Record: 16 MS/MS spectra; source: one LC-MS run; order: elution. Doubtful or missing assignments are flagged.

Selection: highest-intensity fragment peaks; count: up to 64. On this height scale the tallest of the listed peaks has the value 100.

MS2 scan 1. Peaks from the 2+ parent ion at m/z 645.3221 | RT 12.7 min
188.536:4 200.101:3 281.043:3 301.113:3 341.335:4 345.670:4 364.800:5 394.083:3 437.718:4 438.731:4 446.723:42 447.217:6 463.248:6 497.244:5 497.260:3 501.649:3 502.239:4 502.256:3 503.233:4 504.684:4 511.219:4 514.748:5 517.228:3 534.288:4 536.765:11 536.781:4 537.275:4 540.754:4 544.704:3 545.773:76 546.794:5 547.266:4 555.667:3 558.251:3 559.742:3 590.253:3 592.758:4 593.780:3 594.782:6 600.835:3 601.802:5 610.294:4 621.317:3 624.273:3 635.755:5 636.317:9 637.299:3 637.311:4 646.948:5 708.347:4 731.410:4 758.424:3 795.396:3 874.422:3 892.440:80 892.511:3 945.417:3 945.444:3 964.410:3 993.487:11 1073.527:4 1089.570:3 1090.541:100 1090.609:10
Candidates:
1. AQPTPSSSATQSK [99%]
Annotation: 200.101 (b2); 345.670 (y7-H2O²⁺); 437.718 (y9-H2O²⁺); 446.723 (y9²⁺); 463.248 (y4); 497.244 (y10²⁺); 534.288 (y5); 536.765 (y11-H2O²⁺); 545.773 (y11²⁺); 621.317 (y6); 636.317 (precursor-H2O²⁺); 708.347 (y7); 795.396 (y8); 874.422 (y9-H2O); 892.440 (y9); 993.487 (y10); 1073.527 (y11-NH3); 1090.541 (y11)

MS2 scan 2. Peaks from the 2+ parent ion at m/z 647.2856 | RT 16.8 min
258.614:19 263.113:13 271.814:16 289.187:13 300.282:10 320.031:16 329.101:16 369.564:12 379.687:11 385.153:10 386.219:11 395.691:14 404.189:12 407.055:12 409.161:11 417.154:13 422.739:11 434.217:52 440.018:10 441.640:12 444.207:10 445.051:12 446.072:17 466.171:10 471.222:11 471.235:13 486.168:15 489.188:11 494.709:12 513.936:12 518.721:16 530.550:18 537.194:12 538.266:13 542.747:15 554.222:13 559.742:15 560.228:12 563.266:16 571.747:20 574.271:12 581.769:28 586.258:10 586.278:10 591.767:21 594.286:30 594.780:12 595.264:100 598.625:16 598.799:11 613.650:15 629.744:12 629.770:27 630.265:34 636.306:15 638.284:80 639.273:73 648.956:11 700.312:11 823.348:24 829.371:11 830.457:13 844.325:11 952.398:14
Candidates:
1. [+57.0215]-QREMEEQMR [55%]
Annotation: 434.217 (y3); 471.235 (b3); 494.709 (b7²⁺); 560.228 (b8²⁺); 563.266 (y4); 638.284 (precursor-H2O²⁺); 823.348 (y6); 952.398 (y7)

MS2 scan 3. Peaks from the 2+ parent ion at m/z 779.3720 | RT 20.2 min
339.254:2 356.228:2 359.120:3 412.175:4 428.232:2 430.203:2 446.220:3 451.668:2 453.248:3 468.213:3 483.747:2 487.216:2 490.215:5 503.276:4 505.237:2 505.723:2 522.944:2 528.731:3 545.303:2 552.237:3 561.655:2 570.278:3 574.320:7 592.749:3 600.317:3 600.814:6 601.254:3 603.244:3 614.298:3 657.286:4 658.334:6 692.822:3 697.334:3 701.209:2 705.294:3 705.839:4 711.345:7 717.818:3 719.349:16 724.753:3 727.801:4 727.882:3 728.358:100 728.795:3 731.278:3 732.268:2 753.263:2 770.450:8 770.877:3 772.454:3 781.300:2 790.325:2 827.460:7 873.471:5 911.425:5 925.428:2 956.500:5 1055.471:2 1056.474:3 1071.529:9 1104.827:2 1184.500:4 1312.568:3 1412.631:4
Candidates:
1. [+57.0215]-GEDKDEGPVAEQVK [65%]
Annotation: 356.228 (y3-H2O); 359.120 (b3); 487.216 (b4); 503.276 (y4); 574.320 (y5); 592.749 (b11²⁺); 600.317 (y11²⁺); 731.278 (b6); 770.450 (y7); 827.460 (y8); 956.500 (y9); 1055.471 (b10); 1071.529 (y10); 1184.500 (b11); 1312.568 (b12)

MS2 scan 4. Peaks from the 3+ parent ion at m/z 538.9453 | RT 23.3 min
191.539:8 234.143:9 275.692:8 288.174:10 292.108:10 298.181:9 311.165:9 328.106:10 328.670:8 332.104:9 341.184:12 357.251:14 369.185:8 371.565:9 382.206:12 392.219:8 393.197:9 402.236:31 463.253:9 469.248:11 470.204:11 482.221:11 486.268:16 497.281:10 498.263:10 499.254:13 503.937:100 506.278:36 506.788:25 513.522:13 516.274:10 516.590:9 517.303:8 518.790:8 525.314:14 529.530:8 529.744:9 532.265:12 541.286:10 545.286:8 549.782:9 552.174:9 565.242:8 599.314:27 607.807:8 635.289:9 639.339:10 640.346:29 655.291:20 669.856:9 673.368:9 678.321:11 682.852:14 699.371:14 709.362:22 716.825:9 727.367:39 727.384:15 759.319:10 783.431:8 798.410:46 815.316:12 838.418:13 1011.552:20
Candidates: none found

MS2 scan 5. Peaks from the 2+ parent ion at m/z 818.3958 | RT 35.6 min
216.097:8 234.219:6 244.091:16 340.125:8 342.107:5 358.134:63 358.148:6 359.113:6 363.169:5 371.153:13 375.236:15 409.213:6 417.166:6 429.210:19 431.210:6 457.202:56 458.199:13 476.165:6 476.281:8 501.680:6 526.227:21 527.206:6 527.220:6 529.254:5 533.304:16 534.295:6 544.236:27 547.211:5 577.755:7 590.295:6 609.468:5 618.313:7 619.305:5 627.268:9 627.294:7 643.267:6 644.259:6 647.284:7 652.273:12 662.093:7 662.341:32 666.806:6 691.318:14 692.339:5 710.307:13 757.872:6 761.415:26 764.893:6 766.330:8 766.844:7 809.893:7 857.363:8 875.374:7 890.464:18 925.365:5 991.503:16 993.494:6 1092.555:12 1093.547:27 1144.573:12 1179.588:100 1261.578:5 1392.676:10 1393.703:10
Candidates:
1. [+57.0215]-GENVSTTEVEGTLSR [70%]
Annotation: 216.097 (a2); 244.091 (b2); 340.125 (b3-H2O); 358.134 (b3); 375.236 (y3); 429.210 (a4); 431.210 (int. TTEV); 457.202 (b4); 476.281 (y4); 526.227 (b5-H2O); 527.206 (b5-NH3); 533.304 (y5); 544.236 (b5); 590.295 (y11²⁺); 627.268 (b6-H2O); 662.341 (y6); 761.415 (y7); 809.893 (precursor-NH3²⁺); 857.363 (b8-H2O); 875.374 (b8); 890.464 (y8); 991.503 (y9); 1092.555 (y10); 1179.588 (y11); 1261.578 (b12); 1392.676 (y13)

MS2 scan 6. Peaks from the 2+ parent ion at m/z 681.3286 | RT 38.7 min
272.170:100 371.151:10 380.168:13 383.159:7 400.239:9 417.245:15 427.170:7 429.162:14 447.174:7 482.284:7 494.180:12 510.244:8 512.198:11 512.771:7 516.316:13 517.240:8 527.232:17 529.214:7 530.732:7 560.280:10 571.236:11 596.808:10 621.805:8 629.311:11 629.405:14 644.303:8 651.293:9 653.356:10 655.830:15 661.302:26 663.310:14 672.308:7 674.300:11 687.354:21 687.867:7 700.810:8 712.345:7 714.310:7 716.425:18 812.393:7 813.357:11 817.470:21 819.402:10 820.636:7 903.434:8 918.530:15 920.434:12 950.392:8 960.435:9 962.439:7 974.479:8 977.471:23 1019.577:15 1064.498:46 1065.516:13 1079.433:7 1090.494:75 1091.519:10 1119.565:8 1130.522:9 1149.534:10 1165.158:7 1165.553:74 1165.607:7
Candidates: none found

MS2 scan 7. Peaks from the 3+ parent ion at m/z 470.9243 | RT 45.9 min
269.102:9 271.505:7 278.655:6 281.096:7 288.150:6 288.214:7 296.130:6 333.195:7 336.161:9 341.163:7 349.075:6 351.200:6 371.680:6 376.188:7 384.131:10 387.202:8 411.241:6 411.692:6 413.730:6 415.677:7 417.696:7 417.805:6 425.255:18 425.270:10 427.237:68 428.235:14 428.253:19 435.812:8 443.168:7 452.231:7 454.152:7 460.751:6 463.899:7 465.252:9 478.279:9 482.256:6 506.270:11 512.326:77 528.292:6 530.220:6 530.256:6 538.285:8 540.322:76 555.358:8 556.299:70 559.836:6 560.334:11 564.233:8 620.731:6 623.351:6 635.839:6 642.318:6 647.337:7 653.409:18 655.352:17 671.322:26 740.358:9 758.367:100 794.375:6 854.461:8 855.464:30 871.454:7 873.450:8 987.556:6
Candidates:
1. [+57.0215]-RVNILSDMHLR [55%]
Annotation: 278.655 (y4²⁺); 336.161 (y5²⁺); 384.131 (int. DMH); 425.255 (y3); 427.237 (b3); 428.235 (b7²⁺); 465.252 (precursor-NH3³⁺); 512.326 (a4); 538.285 (y4-H2O); 540.322 (b4); 556.299 (y4); 653.409 (b5); 671.322 (y5); 740.358 (y6-H2O); 758.367 (y6); 855.464 (b7); 871.454 (y7)

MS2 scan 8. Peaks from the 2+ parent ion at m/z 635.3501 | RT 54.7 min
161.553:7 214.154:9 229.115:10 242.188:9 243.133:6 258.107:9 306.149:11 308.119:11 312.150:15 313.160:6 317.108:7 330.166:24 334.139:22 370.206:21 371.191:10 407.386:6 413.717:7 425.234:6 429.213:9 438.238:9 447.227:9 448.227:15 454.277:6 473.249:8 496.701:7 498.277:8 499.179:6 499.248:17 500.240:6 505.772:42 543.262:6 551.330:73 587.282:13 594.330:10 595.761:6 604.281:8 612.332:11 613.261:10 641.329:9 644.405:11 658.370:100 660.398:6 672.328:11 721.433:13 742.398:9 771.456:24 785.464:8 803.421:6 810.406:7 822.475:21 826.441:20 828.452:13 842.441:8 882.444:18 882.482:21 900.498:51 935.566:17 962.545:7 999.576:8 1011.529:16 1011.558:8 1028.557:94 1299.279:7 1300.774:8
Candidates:
1. [+57.0215]-ALQELPLC[+57.0215]LR [75%]
Annotation: 214.154 (a2); 243.133 (int. EL); 258.107 (int. QE); 370.206 (b3); 371.191 (int. LQE); 448.227 (y3); 499.248 (b4); 505.772 (y8-H2O²⁺); 594.330 (b5-H2O); 612.332 (b5); 658.370 (y5); 771.456 (y6); 822.475 (b7); 882.482 (y7-H2O); 900.498 (y7); 1011.529 (y8-NH3); 1028.557 (y8)

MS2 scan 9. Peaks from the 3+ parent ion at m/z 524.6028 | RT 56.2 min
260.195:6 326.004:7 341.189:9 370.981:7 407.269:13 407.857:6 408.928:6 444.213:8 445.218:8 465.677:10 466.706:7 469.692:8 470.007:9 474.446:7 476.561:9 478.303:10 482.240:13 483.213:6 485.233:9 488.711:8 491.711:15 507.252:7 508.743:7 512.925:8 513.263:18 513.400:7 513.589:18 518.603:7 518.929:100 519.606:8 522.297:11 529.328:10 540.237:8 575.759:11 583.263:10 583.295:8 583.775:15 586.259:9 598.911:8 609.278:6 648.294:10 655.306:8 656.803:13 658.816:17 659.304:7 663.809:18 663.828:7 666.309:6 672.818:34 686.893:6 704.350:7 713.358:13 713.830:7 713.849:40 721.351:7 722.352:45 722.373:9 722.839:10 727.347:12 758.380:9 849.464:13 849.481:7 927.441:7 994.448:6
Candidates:
1. KVESLQEEIAFLK + a calcium ion in place of two protons (+37.947 Da) (site open) [90%]
Annotation: 260.195 (y2); 407.269 (y3); 444.213 (y7²⁺); 478.303 (y4); 518.603 (precursor-H2O³⁺); 518.929 (precursor-NH3³⁺); 583.263 (b10²⁺); 648.294 (b11-NH3²⁺); 656.803 (b11²⁺); 663.809 (y11-H2O²⁺); 672.818 (y11²⁺); 704.350 (b12-H2O²⁺); 713.358 (b12²⁺); 713.849 (y12-NH3²⁺); 722.352 (y12²⁺); 758.380 (y6)

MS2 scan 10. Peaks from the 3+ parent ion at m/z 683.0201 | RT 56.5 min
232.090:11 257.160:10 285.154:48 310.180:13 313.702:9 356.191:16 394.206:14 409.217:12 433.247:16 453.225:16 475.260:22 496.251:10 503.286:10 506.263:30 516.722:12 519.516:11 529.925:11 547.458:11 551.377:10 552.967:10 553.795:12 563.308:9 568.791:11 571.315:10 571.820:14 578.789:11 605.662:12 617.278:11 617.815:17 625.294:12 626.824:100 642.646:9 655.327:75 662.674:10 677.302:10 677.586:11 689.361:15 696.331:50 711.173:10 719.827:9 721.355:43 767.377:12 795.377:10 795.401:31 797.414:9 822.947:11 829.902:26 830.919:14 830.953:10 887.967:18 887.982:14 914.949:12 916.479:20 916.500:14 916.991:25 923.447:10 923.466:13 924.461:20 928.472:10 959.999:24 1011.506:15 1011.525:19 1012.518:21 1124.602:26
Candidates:
1. [+57.0215]-ASGDSARPVLLQVAESAYR [85%]
Annotation: 409.217 (y3); 453.225 (y8-H2O²⁺); 496.251 (y4); 506.263 (b10²⁺); 553.795 (b11-H2O²⁺); 625.294 (y5); 626.824 (b12²⁺); 696.331 (y6); 795.401 (y7); 887.982 (y16²⁺); 916.479 (y17²⁺); 923.466 (y8); 928.472 (b18-NH3²⁺); 959.999 (y18²⁺); 1011.525 (b10); 1124.602 (b11)

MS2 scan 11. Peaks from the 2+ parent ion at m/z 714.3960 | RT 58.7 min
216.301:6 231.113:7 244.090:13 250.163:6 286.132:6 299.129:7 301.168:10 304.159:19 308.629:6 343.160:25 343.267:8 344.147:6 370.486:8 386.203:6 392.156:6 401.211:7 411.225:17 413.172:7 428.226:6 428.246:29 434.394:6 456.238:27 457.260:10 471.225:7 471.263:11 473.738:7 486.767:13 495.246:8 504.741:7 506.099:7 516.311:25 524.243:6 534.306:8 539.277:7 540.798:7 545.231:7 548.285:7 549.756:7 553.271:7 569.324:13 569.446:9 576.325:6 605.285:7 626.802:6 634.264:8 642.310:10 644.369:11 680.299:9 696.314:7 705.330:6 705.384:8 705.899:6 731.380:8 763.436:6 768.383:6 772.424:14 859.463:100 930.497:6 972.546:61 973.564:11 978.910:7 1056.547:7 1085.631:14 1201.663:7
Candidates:
1. GLGDIISQQLVER [99%]
Annotation: 304.159 (y2); 343.160 (b4); 386.203 (y3-NH3); 428.246 (a5); 456.238 (b5); 486.767 (y8²⁺); 516.311 (y4); 534.306 (y9-H2O²⁺); 569.324 (b6); 644.369 (y5); 705.384 (precursor-H2O²⁺); 772.424 (y6); 859.463 (y7); 972.546 (y8); 1085.631 (y9)

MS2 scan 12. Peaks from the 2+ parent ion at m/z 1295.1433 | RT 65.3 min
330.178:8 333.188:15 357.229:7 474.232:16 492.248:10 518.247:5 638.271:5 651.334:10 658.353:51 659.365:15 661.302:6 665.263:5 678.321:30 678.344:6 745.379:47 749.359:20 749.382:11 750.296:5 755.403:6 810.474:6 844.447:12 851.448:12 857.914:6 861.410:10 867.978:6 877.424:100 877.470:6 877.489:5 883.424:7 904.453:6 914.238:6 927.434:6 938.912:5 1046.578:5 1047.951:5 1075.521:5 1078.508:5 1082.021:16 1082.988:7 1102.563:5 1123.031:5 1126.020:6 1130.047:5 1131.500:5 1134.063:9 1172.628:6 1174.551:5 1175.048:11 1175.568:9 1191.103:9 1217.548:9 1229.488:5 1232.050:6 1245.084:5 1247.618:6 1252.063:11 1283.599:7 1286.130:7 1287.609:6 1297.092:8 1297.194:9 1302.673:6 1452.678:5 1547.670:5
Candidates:
1. [+57.0215]-LASYWAQPQDALSQEVSPEVWK [75%]
Annotation: 333.188 (y2); 474.232 (b4-H2O); 492.248 (b4); 651.334 (y11²⁺); 658.353 (y5); 678.321 (b5); 678.344 (y12-NH3²⁺); 745.379 (y6); 749.359 (b6); 844.447 (y7); 877.424 (b7); 1174.551 (y20²⁺); 1175.048 (y20²⁺ iso1); 1217.548 (b10); 1286.130 (precursor-H2O²⁺)

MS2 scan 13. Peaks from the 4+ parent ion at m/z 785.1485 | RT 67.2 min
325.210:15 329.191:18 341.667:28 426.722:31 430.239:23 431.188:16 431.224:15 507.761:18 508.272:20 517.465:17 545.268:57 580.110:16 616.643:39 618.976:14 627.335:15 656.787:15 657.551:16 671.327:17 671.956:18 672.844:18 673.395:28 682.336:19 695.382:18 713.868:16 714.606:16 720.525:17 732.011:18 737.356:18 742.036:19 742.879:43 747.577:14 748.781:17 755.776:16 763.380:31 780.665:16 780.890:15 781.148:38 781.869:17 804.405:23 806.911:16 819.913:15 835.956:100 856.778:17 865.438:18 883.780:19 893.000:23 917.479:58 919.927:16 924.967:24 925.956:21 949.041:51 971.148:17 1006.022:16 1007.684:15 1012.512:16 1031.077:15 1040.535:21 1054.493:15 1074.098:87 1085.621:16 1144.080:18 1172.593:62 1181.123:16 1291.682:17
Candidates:
1. EREEFLIPIYH[+57.0215]QVAVQFADLHDTPGR [35%]
Annotation: 329.191 (y3); 341.667 (y6²⁺); 430.239 (y4); 507.761 (b8²⁺); 545.268 (y5); 616.643 (y16³⁺); 682.336 (y6); 713.868 (y13²⁺); 742.879 (b11²⁺); 763.380 (y14²⁺); 780.890 (precursor-NH3⁴⁺); 781.148 (precursor-NH3⁴⁺ iso1); 804.405 (b6); 806.911 (b12²⁺); 865.438 (y22³⁺); 917.479 (b7)

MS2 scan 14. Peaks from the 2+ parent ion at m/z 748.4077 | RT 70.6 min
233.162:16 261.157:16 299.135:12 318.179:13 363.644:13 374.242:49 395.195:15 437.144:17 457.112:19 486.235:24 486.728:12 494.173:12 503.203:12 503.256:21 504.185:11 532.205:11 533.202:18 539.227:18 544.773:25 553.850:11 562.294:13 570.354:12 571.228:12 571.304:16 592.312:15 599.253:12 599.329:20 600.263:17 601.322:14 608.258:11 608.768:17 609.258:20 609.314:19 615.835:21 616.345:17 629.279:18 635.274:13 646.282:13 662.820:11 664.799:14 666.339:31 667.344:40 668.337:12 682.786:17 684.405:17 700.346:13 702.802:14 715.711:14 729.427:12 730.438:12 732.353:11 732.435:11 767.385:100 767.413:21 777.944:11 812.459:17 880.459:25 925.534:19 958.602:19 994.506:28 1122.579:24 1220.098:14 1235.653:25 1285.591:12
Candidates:
1. LFLQNITGFMVGR [99%]
Annotation: 233.162 (a2); 261.157 (b2); 374.242 (b3); 503.256 (int. FLQN); 609.314 (y5); 616.345 (b5); 666.339 (y6); 729.427 (b6); 767.385 (y7); 812.459 (b7-H2O); 880.459 (y8); 994.506 (y9); 1122.579 (y10); 1235.653 (y11)

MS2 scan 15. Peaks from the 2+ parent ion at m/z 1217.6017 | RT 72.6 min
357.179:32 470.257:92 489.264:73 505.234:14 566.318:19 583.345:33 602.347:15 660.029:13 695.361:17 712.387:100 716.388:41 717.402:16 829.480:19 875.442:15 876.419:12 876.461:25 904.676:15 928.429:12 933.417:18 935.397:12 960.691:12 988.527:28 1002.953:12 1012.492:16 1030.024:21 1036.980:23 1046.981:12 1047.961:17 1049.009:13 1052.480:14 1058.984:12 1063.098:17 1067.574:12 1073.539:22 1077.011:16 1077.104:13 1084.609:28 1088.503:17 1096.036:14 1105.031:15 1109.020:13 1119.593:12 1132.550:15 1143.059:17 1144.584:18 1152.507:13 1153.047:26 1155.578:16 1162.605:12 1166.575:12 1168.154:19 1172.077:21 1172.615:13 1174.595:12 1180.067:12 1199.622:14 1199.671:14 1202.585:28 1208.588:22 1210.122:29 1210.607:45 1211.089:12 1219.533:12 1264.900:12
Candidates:
1. [+57.0215]-ALDLLEYIDEEEDININDLK [75%]
Annotation: 357.179 (b3); 470.257 (b4); 489.264 (y4); 583.345 (b5); 602.347 (y5); 712.387 (b6); 716.388 (y6); 829.480 (y7); 875.442 (b7); 988.527 (b8); 1073.539 (y9); 1088.503 (y18-NH3²⁺); 1202.585 (y10); 1208.588 (precursor-H2O²⁺)

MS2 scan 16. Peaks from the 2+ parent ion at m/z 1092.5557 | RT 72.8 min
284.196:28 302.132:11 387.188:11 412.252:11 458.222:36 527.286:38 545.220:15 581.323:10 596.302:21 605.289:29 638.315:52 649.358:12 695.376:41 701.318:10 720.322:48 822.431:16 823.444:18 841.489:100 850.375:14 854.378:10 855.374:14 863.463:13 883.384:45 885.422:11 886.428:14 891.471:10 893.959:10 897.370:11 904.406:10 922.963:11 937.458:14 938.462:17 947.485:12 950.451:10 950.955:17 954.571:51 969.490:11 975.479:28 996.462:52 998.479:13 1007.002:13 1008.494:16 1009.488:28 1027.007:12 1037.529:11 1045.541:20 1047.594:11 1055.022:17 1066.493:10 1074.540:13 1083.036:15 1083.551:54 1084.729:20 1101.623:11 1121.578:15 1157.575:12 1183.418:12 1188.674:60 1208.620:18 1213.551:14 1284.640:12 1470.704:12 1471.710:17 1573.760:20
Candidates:
1. [+57.0215]-VTEAFDYLSFLPLQTVQR [40%]
Annotation: 302.132 (int. TEA); 387.188 (b3); 458.222 (b4); 605.289 (b5); 720.322 (b6); 841.489 (y7); 883.384 (b7); 954.571 (y8); 996.462 (b8); 1083.551 (precursor-H2O²⁺); 1101.623 (y9); 1188.674 (y10)

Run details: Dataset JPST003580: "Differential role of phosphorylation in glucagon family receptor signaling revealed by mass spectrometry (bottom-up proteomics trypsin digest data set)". Organism of origin: Homo sapiens. The protease here was trypsin.